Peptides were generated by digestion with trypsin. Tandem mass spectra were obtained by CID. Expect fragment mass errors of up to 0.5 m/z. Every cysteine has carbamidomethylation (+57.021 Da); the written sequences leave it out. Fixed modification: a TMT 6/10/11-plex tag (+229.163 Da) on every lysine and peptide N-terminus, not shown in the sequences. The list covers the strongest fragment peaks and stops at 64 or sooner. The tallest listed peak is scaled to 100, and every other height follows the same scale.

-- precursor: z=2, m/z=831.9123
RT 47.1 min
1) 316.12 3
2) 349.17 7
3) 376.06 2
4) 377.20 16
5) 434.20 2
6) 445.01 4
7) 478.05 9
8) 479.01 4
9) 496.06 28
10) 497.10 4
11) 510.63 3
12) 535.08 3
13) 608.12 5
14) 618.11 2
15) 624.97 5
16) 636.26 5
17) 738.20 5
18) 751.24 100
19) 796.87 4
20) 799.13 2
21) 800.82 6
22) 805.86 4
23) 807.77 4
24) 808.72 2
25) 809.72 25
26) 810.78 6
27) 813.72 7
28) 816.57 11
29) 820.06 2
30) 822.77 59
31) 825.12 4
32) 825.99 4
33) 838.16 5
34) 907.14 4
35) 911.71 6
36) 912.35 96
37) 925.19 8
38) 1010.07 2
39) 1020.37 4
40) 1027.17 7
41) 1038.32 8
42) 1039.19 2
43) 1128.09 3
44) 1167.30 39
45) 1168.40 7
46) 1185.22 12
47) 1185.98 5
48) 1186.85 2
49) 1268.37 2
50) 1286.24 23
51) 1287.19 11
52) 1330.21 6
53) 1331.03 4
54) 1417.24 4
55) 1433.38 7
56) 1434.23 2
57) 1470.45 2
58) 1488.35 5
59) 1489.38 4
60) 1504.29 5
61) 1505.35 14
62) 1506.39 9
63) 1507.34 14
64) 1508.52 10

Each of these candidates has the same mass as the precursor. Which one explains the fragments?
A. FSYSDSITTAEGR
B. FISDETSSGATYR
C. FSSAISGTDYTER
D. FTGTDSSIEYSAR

D

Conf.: secure, 99%
Peaks accounted for: 751.24 b5, 912.35 y8, 822.77 precursor-H2O 2+, 1167.30 b9, 496.06 y4, 1286.24 y12, 377.20 b1, 1185.22 y11, 1287.19 y12 iso1, 478.05 b2, 1038.32 b8, 925.19 b7, 349.17 a1, 1027.17 y9, 624.97 y5, 636.26 b4, 738.20 y6, 838.16 b6, 1488.35 b12, 1020.37 b8-H2O, 497.10 y4 iso1, 907.14 b7-H2O, 1489.38 b12 iso1, 825.12 y7, 535.08 b3, 618.11 b4-H2O, 820.06 b6-H2O, 1039.19 b8 iso1, 1268.37 y12-H2O, 1470.45 b12-H2O